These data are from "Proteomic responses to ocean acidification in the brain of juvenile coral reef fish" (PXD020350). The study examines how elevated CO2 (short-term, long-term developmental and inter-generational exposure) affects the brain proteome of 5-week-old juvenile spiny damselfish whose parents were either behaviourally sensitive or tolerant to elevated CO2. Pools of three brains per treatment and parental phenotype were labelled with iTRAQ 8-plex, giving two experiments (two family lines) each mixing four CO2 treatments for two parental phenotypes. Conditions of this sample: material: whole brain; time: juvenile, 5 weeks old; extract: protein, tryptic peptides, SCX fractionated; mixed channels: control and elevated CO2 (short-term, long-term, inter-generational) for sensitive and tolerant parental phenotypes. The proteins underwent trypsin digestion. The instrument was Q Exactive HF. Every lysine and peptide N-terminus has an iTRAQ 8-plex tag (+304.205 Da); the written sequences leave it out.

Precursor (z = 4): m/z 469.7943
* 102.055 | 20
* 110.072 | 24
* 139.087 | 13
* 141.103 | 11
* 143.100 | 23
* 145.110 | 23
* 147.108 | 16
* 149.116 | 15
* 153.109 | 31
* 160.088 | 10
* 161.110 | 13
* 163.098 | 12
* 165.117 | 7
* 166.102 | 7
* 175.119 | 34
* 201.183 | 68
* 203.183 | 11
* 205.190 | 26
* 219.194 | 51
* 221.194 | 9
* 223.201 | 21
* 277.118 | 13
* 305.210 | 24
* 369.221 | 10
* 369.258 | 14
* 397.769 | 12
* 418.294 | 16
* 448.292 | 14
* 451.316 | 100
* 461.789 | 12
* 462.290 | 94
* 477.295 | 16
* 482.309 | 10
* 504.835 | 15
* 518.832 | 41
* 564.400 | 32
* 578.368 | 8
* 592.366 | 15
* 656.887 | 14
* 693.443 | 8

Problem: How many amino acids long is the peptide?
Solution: 8 residues in total.

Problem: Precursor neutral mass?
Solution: With 1.00728 as the proton mass, (m/z − 1.00728) × 4 = 1875.148 Da.

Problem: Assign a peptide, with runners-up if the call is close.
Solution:
#1 KGEIFELK (prob. 99%)

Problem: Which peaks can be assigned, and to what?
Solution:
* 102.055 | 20 [E immonium]
* 110.072 | 24 [?]
* 139.087 | 13 [?]
* 141.103 | 11 [?]
* 143.100 | 23 [?]
* 145.110 | 23 [?]
* 147.108 | 16 [?]
* 149.116 | 15 [?]
* 153.109 | 31 [?]
* 160.088 | 10 [?]
* 161.110 | 13 [?]
* 163.098 | 12 [?]
* 165.117 | 7 [?]
* 166.102 | 7 [?]
* 175.119 | 34 [?]
* 201.183 | 68 [?]
* 203.183 | 11 [?]
* 205.190 | 26 [?]
* 219.194 | 51 [?]
* 221.194 | 9 [?]
* 223.201 | 21 [?]
* 277.118 | 13 [?]
* 305.210 | 24 [tag ion]
* 369.221 | 10 [?]
* 369.258 | 14 [b1++]
* 397.769 | 12 [b2++]
* 418.294 | 16 [?]
* 448.292 | 14 [?]
* 451.316 | 100 [y1]
* 461.789 | 12 [?]
* 462.290 | 94 [b3++]
* 477.295 | 16 [?]
* 482.309 | 10 [?]
* 504.835 | 15 [?]
* 518.832 | 41 [b4++]
* 564.400 | 32 [y2]
* 578.368 | 8 [?]
* 592.366 | 15 [b5++]
* 656.887 | 14 [b6++]
* 693.443 | 8 [y3]

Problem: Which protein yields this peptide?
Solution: AP complex subunit beta (A0A3Q1ELU8), residues 12 to 19; it is shared, with other genes numbering 3.